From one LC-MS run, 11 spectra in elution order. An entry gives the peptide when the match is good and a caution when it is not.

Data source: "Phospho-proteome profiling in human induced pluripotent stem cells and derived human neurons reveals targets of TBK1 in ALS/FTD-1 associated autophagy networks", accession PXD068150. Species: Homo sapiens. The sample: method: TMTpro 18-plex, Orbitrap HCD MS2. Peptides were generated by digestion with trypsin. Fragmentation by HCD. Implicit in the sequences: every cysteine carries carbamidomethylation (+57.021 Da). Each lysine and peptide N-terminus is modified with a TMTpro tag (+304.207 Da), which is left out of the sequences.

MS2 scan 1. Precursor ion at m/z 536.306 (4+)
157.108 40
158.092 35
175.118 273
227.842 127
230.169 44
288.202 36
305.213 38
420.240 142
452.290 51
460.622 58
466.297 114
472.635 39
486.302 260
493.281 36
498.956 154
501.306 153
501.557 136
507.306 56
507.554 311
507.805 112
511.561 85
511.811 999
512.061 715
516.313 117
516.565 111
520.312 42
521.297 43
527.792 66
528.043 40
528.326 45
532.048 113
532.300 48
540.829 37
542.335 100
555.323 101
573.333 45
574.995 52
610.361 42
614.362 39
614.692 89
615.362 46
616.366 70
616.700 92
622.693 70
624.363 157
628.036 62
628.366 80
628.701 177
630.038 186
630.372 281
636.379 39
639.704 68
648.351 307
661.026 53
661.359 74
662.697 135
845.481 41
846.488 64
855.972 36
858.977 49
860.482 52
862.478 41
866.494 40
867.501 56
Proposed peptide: DLDKPRRS[+79.9663]PTLR [98%]
Elemental formula: C77[13C]14H159N24[15N]4O28P
Peak labels: y1 (175.118); y2 (288.202); y4 (486.302); y9+++ (498.956); y11+++ (574.995); b1 (420.240); b3 (648.351); b4++ (540.829); y1-H2O (157.108); y1-NH3 (158.092); y5-H3PO4 (555.323); p-H3PO4++++ (511.811); p-NH3++++ (532.048); intact tag (305.213); p-H3PO4++++ iso1 (512.061); p-NH3++++ iso1 (532.300)

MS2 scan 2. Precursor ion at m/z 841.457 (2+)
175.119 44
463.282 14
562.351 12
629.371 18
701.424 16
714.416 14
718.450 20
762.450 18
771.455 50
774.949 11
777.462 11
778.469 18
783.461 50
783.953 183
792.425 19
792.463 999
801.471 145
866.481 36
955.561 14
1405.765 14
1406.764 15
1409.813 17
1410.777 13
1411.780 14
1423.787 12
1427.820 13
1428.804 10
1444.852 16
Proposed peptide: SAVRPAS[+79.9663]LNLNR [90%]
Elemental formula: C62[13C]7H122N21[15N]2O23P
Peak labels: y1 (175.119); y5 (629.371); b2 (463.282); b3 (562.351); b4 (718.450); y8-H3PO4 (866.481); b4-NH3 (701.424); b7-H3PO4 (955.561); b11-H3PO4 (1409.813); p-H3PO4++ (792.463)

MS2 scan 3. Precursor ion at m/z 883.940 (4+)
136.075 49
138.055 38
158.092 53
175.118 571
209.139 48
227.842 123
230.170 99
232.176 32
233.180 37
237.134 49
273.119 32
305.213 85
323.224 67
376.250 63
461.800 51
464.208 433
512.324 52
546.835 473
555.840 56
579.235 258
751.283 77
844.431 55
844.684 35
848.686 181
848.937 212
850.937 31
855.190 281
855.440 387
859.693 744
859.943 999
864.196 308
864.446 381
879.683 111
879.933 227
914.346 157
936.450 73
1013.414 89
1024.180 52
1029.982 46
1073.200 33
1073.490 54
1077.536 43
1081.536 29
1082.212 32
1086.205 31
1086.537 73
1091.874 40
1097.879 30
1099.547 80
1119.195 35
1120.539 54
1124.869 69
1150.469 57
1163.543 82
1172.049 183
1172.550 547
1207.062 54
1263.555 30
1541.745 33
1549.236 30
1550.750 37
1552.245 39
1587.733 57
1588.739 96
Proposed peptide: ANKTS[+79.9663]PTSGEGARPGGIIHVYGDDSSDR [95%]
Elemental formula: C133[13C]14H237N40[15N]4O54P
Peak labels: y1 (175.118); y4 (464.208); y5 (579.235); y7 (751.283); y8 (914.346); y9 (1013.414); y10 (1150.469); y11 (1263.555); y15 (1587.733); y18++ (936.450); y23++ (1172.049); b1 (376.250); b3++ (461.800); b4++ (512.324); y1-NH3 (158.092); y2-NH3 (273.119); y23-NH3++ (1163.543); b5-H3PO4++ (546.835); p-NH3++++ (879.683); int HV-CO (209.139); int HV (237.134); Imm-Y (136.075); intact tag (305.213); p-NH3++++ iso1 (879.933); y15 iso1 (1588.739)

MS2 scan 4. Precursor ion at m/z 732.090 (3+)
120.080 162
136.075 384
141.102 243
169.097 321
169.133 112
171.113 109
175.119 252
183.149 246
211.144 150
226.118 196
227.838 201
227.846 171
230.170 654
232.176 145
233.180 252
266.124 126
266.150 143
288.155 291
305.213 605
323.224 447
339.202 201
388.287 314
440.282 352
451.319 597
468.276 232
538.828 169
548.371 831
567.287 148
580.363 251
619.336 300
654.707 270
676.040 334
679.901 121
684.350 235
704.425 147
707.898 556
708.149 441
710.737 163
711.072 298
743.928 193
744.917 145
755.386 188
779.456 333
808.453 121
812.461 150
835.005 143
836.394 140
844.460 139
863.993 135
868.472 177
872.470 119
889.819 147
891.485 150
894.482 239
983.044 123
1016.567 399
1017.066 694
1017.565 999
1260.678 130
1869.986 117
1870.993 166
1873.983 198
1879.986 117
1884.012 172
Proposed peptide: YSEALKDAQEK [99%]
Elemental formula: C79[13C]21H163N17[15N]6O30
Peak labels: y1 (451.319); y2 (580.363); y4 (779.456); y5 (894.482); y10++ (863.993); b1 (468.276); b3 (684.350); b4 (755.386); b5 (868.472); b8++ (743.928); b10++ (872.470); a1 (440.282); Imm-Y (136.075); intact tag (305.213)

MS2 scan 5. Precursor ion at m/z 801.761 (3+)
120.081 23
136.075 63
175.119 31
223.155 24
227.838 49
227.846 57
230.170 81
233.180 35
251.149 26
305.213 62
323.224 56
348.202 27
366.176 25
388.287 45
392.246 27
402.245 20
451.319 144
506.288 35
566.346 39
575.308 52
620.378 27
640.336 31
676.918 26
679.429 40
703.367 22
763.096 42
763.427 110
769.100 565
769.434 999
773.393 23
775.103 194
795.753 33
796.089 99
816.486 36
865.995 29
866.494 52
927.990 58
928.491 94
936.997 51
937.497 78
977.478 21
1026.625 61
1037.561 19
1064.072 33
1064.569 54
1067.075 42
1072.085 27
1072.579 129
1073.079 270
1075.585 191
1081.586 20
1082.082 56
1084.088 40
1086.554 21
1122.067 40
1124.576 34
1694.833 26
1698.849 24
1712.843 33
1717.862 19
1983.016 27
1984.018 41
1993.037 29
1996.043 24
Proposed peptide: SNS[+79.9663]QSYIGRPIHLDK [95%]
Elemental formula: C90[13C]14H170N25[15N]4O33P
Peak labels: y1 (451.319); y2 (566.346); y3 (679.429); y4 (816.486); y6 (1026.625); y8++ (620.378); y9++ (676.918); y12++ (865.995); b1 (392.246); b2 (506.288); b3-H3PO4 (575.308); b4-H3PO4 (703.367); b9-H3PO4++ (640.336); b14-H3PO4++ (927.990); p-H3PO4+++ (769.100); p-H2O+++ (795.753); p-NH3+++ (796.089); int PIH (348.202); int HLD (366.176); Imm-Y (136.075); intact tag (305.213); p-H3PO4+++ iso1 (769.434); y12++ iso1 (866.494); b14-H3PO4++ iso1 (928.491)

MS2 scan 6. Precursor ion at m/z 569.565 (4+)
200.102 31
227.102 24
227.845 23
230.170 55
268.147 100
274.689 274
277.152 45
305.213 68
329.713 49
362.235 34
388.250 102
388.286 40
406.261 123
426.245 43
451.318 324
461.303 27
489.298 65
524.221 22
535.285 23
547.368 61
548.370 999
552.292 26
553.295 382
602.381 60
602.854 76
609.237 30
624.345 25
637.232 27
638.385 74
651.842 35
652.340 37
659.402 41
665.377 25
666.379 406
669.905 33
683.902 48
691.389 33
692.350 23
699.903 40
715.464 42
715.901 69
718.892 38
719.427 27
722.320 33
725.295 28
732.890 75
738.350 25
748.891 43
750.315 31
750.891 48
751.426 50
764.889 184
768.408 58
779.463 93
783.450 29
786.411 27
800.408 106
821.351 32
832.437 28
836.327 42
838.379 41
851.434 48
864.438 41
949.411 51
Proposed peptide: TM[+15.9949]LLLSRS[+79.9663]PEAQPK [70%]; TM[+15.9949]LLLS[+79.9663]RSPEAQPK [25%]
Peak labels for the leading candidate: y1 (451.318); y2 (548.370); y2++ (274.689); y9++ (692.350); y10++ (748.891); b1 (406.261); b2 (553.295); b3 (666.379); b4 (779.463); b8++ (651.842); b10++ (764.889); b11++ (800.408); b12++ (864.438); y3-NH3 (659.402); y10-H3PO4++ (699.903); b2-CH4SO (489.298); b2-H2O (535.285); b3-CH4SO (602.381); b4-CH4SO (715.464); b8-H3PO4++ (602.854); b10-H3PO4++ (715.901); b11-H3PO4++ (751.426); a3 (638.385); int AQ (200.102); int PE (227.102); int LSRS[+79.9663] (524.221); intact tag (305.213); b8++ iso1 (652.340)

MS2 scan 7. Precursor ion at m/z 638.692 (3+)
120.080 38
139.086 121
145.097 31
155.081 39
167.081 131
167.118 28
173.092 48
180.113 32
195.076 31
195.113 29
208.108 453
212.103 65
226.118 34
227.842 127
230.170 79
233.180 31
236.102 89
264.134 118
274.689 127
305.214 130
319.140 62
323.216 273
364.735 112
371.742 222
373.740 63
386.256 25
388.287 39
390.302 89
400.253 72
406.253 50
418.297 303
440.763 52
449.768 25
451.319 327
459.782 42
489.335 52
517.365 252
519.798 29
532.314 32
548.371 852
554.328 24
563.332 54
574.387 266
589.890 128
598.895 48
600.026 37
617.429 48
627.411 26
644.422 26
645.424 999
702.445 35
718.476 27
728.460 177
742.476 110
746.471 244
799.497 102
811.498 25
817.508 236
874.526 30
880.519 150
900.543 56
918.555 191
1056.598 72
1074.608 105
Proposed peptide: LVGATATSS[+79.9663]PPPK [98%]
Elemental formula: C70[13C]14H143N16[15N]4O27P
Peak labels: y1 (451.319); y2 (548.371); y2++ (274.689); y3++ (323.216); y4 (742.476); y4++ (371.742); b1 (418.297); b2 (517.365); b3 (574.387); b4 (645.424); b5 (746.471); b6 (817.508); b7 (918.555); y5-H3PO4 (811.498); y5-H3PO4++ (406.253); y6-H3PO4++ (449.768); b4-H2O (627.411); b5-H2O (728.460); b6-H2O (799.497); b7-H2O (900.543); b9-H3PO4 (1074.608); a1 (390.302); a4 (617.429); a5 (718.476); int AT-CO (145.097); int AT-H2O (155.081); int PP-CO (167.118); int AT (173.092); int PP (195.113); intact tag (305.214)

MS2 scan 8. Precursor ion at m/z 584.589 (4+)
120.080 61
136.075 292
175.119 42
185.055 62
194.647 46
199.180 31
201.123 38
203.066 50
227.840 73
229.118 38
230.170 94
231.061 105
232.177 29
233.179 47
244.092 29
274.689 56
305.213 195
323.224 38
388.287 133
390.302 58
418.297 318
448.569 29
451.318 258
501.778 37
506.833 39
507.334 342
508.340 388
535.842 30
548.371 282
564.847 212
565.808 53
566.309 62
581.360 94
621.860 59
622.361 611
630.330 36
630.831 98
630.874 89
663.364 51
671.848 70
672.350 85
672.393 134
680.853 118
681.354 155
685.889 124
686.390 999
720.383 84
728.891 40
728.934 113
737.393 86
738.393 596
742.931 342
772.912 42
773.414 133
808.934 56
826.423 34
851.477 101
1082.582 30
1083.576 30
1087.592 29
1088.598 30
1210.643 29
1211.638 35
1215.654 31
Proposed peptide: LYKDDQLLDDGK [99%]
Elemental formula: C86[13C]21H174N18[15N]6O32
Peak labels: y1 (451.318); y2 (508.340); y4 (738.393); y5 (851.477); b1 (418.297); b2 (581.360); b3++ (507.334); b4++ (564.847); b5++ (622.361); b6++ (686.390); b7++ (742.931); y4-H2O (720.383); a1 (390.302); int LD-CO (201.123); int DD-CO (203.066); int LD (229.118); int DD (231.061); int DQ (244.092); int KDD (663.364); int YKDD (826.423); Imm-Y (136.075); intact tag (305.213)

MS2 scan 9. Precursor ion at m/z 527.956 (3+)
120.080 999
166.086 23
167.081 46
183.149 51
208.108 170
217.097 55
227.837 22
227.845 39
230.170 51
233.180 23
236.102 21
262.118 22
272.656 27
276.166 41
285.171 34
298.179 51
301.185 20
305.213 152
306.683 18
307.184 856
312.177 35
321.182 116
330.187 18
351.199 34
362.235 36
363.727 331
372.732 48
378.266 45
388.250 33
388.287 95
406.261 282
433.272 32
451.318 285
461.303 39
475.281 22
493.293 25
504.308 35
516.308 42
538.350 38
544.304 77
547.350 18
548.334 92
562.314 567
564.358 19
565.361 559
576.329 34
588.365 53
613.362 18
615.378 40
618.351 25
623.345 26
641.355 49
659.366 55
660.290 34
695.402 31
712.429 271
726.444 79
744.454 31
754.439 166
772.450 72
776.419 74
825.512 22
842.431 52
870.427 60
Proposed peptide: TSS[+79.9663]PLFNK [98%]
Elemental formula: C56[13C]14H115N12[15N]4O22P
Peak labels: y1 (451.318); y2 (565.361); y3 (712.429); y4 (825.512); b1 (406.261); b2 (493.293); b3 (660.290); b5 (870.427); y2-H2O (547.350); y2-NH3 (548.334); y3-NH3 (695.402); b2-H2O (475.281); b3-H3PO4 (562.314); b4-H3PO4 (659.366); b5-H3PO4 (772.450); a1 (378.266); a5 (842.431); int FN (262.118); Imm-F (120.080); intact tag (305.213)

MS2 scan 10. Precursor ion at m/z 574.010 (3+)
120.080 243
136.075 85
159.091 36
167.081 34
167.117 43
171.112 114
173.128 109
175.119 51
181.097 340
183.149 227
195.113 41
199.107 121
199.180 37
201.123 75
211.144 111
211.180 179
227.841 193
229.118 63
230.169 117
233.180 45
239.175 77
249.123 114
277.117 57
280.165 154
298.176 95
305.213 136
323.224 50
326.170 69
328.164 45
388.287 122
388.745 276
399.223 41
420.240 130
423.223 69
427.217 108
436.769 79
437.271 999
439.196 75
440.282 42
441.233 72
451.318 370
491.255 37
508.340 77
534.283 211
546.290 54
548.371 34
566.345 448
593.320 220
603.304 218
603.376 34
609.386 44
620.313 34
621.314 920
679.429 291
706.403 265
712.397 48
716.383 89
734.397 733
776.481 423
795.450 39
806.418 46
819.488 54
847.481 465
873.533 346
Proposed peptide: DNSILPPLDK [99%]
Elemental formula: C65[13C]14H132N14[15N]4O23
Peak labels: y1 (451.318); y2 (566.345); y3 (679.429); y4 (776.481); y4++ (388.745); y5 (873.533); y5++ (437.271); b1 (420.240); b2 (534.283); b3 (621.314); b4 (734.397); b5 (847.481); b3-H2O (603.304); b4-H2O (716.383); a3 (593.320); a4 (706.403); a5 (819.488); int PP-CO (167.117); int SI-CO (173.128); int LP-CO (183.149); int PP (195.113); int SI (201.123); int LP (211.144); int LD (229.118); int PLD (326.170); int PPLD (423.223); intact tag (305.213)

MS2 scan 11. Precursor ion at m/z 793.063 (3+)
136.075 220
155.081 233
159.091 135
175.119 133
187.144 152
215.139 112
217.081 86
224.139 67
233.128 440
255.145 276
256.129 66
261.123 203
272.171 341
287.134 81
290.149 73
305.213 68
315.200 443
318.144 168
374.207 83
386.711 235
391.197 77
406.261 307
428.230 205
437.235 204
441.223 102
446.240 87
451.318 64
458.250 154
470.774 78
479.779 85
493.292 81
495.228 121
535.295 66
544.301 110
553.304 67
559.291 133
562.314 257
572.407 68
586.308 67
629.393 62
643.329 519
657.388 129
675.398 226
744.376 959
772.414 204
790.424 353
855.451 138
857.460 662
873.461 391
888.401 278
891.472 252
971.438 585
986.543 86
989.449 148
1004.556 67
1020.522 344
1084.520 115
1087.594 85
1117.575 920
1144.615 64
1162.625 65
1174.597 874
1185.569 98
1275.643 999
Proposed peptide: TSS[+79.9663]LDTITGPYLTGQWPR [95%]; TS[+79.9663]SLDTITGPYLTGQWPR [5%]
Elemental formula: C97[13C]7H163N24[15N]2O35P
Peak labels for the leading candidate: y1 (175.119); y2 (272.171); y3 (458.250); y4 (586.308); y5 (643.329); y6 (744.376); y7 (857.460); y8 (1020.522); y9 (1117.575); y9++ (559.291); y10 (1174.597); y11 (1275.643); b1 (406.261); b2 (493.292); b5 (888.401); b6 (989.449); y2-NH3 (255.145); y3-NH3 (441.223); b3-H3PO4 (562.314); b4-H3PO4 (675.398); b5-H3PO4 (790.424); b6-H3PO4 (891.472); b6-H2O (971.438); b7-H3PO4 (1004.556); b7-H2O (1084.520); b8-H2O (1185.569); b9-H3PO4 (1162.625); int GP (155.081); int TI-CO (187.144); int TI (215.139); int DT (217.081); int PY-CO (233.128); int TGP (256.129); int PY (261.123); int TGQ (287.134); int GPY (318.144); int PYL (374.207); Imm-Y (136.075); Imm-W (159.091); intact tag (305.213)